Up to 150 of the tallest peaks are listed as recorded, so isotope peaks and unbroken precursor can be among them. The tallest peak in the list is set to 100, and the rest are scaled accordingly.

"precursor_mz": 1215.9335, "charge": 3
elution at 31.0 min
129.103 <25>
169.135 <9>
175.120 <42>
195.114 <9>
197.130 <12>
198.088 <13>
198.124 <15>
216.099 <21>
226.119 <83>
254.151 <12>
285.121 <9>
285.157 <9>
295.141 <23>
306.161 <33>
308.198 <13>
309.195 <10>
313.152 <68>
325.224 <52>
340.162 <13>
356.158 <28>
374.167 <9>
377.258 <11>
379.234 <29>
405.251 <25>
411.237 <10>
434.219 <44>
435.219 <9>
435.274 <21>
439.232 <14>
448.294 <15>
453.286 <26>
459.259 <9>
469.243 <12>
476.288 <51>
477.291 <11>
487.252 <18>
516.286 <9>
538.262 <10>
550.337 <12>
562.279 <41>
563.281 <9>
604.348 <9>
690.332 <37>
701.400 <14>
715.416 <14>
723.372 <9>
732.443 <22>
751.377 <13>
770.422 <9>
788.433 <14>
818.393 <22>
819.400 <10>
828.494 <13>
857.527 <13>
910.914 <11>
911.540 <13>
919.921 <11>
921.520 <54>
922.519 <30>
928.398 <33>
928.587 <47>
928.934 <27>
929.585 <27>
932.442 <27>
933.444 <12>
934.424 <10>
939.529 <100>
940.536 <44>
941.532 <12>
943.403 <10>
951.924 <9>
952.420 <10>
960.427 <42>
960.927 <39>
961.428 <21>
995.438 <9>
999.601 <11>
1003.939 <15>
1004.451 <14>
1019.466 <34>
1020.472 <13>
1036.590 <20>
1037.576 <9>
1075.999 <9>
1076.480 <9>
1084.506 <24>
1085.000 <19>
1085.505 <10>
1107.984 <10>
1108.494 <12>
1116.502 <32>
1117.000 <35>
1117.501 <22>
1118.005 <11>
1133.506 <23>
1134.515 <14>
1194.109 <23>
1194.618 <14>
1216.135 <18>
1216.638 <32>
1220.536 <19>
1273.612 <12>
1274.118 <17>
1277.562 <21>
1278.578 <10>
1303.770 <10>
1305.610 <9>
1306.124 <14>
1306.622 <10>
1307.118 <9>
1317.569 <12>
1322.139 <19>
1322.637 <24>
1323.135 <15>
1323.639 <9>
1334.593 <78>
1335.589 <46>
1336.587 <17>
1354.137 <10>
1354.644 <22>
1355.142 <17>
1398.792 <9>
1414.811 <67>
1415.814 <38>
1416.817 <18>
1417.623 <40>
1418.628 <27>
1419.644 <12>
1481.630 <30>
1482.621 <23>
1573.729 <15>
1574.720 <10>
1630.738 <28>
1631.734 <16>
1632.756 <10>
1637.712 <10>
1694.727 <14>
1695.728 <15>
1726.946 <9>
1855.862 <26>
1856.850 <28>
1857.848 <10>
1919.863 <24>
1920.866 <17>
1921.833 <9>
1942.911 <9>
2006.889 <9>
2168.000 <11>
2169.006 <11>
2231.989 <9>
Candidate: ISQSAPVKQPPPLAPQSPQGGVM[Oxidation]GGSNSNQQQQMR
Estimated probability: 99%
Modified residues: oxidation on M23
Chemical formula: C151H249N49O52S2
Theoretical neutral mass: 3644.7788 Da
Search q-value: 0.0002
Protein's organism: Homo sapiens
Peak labels: 175.120 = y(1) | 306.161 = y(2) | 434.219 = y(3) | 562.279 = y(4) | 690.332 = y(5) | 818.393 = y(6) | 932.442 = y(7) | 1019.466 = y(8) | 1133.506 = y(9) | 1220.536 = y(10) | 1277.562 = y(11) | 1334.593 = y(12) | 1481.630 = y(13) | 1637.712 = y(15) | 1694.727 = y(16) | 1919.863 = y(18) | 960.427 = y(18)^2 | 2006.889 = y(19) | 1003.939 = y(19)^2 | 2231.989 = y(21) | 1116.502 = y(21)^2 | 1305.610 = y(25)^2 | 1354.137 = y(26)^2 | 487.252 = b(5) | 939.529 = b(9) | 1036.590 = b(10) | 1414.811 = b(14) | 1726.946 = b(17) | 1317.569 = y(12)-NH3 | 1417.623 = y(13)-CH4SO | 1630.738 = y(16)-CH4SO | 951.924 = y(18)-NH3^2 | 995.438 = y(19)-NH3^2 | 2168.000 = y(21)-CH4SO | 1084.506 = y(21)-CH4SO^2 | 1107.984 = y(21)-NH3^2 | 1273.612 = y(25)-CH4SO^2 | 1322.139 = y(26)-CH4SO^2 | 469.243 = b(5)-H2O | 921.520 = b(9)-H2O | 459.259 = a(5) | 169.135 = internal-PV-CO | 195.114 = internal-PP | 197.130 = internal-PV | 198.088 = internal-SQ-H2O | 198.124 = internal-QP-CO | 216.099 = internal-SQ | 226.119 = internal-QP | 295.141 = internal-PQS-H2O | 308.198 = internal-PPL | 313.152 = internal-PQS | 325.224 = internal-PVK | 340.162 = internal-PQGG | 374.167 = internal-SQSA | 379.234 = internal-PPLA | 405.251 = internal-PPPL | 439.232 = internal-PQGGV | 453.286 = internal-PVKQ | 476.288 = internal-PPPLA | 538.262 = internal-PQSPQ | 550.337 = internal-PVKQP | 604.348 = internal-PPLAPQ | 435.219 = y(3) 13C | 477.291 = internal-PPPLA 13C | 563.281 = y(4) 13C | 819.400 = y(6) 13C | 922.519 = b(9)-H2O 13C | 933.444 = y(7) 13C | 940.536 = b(9) 13C | 941.532 = b(9) 13C2 | 952.420 = y(18)-NH3^2 13C | 960.927 = y(18)^2 13C | 961.428 = y(18)^2 13C2 | 1020.472 = y(8) 13C | 1085.000 = y(21)-CH4SO^2 13C | 1085.505 = y(21)-CH4SO^2 13C2 | 1108.494 = y(21)-NH3^2 13C | 1117.000 = y(21)^2 13C | 1117.501 = y(21)^2 13C2 | 1118.005 = y(21)^2 13C3 | 1134.515 = y(9) 13C | 1274.118 = y(25)-CH4SO^2 13C | 1322.637 = y(26)-CH4SO^2 13C | 1323.135 = y(26)-CH4SO^2 13C2 | 1323.639 = y(26)-CH4SO^2 13C3 | 1335.589 = y(12) 13C | 1336.587 = y(12) 13C2 | 1354.644 = y(26)^2 13C | 1355.142 = y(26)^2 13C2 | 1415.814 = b(14) 13C | 1416.817 = b(14) 13C2 | 1418.628 = y(13)-CH4SO 13C | 1482.621 = y(13) 13C | 1631.734 = y(16)-CH4SO 13C | 1695.728 = y(16) 13C | 1920.866 = y(18) 13C | 2169.006 = y(21)-CH4SO 13C

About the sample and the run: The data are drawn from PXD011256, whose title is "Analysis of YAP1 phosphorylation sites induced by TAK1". Species: Homo sapiens. Sample conditions: strain: HEK293T; material: cells; genotype: Flag-YAP with HA-TAK1 kinase-dead overexpression; extract: anti-Flag immunoprecipitate (YAP). Proteins were subjected to digestion with trypsin. Instrument: LTQ Orbitrap Elite, HCD.